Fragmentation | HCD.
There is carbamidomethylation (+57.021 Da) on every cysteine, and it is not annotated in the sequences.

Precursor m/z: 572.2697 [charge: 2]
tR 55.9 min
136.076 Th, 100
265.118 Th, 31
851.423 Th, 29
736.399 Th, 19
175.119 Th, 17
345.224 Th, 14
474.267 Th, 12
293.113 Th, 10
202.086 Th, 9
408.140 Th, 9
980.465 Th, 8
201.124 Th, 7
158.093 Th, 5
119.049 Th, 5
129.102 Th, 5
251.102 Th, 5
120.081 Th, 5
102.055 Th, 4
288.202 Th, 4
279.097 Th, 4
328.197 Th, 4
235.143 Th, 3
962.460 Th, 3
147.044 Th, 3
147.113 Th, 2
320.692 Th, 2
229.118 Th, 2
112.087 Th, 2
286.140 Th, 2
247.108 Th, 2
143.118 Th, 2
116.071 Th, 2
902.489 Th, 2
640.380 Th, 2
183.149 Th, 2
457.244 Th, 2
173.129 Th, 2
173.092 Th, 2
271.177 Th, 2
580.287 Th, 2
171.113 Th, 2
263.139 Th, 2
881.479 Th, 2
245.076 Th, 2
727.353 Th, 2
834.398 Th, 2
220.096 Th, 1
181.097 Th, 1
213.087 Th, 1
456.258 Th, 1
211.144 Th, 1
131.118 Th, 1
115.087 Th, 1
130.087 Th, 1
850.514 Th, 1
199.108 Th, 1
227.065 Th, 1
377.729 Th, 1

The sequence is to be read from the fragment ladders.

At charge 2+, a precursor m/z of 572.2697 gives a neutral mass of 1142.525 Da.

The y-ion series, read from the C-terminus, with a start of 19.018 (water plus a proton):
y1 175.119: +156.101 = R
y2 288.202: +113.083 = L/I
y3 345.224: +57.022 = G
y4 474.267: +129.043 = E
y6 736.399: +262.132 = maybe V + Y; order not shown
y7 851.423: +115.024 = D
y8 980.465: +129.042 = E
From the final y ion to the whole peptide (MH+): 163.07 = Y

b series, N-terminal residue first, counted from a proton (1.007):
b2 293.113: +292.106 = maybe E + Y; order not shown
b3 408.140: +115.027 = D

From these steps alone: YED[gap 262.132]EGLR. Each L may be isoleucine.

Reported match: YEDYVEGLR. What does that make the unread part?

Gap 262.132 -> YV (262.132)
Peptide mass: 1142.524 Da (calculated).

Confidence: 0.99
Annotation: 175.119 is y1, 288.202 is y2, 345.224 is y3, 474.267 is y4, 736.399 is y6, 851.423 is y7, 980.465 is y8, 293.113 is b2, 408.140 is b3, 158.093 is y1-NH3, 271.177 is y2-NH3, 328.197 is y3-NH3, 456.258 is y4-H2O, 457.244 is y4-NH3, 834.398 is y7-NH3, 962.460 is y8-H2O, 265.118 is a2, 143.118 is int. GL-CO, 171.113 is int. GL, 201.124 is int. VE-CO, 227.065 is int. ED-H2O, 229.118 is int. VE, 235.143 is int. YV-CO, 245.076 is int. ED, 251.102 is int. DY-CO, 263.139 is int. YV, 279.097 is int. DY, 286.140 is int. VEG, 102.055 is immonium E, 112.087 is immonium R-NH3, 136.076 is immonium Y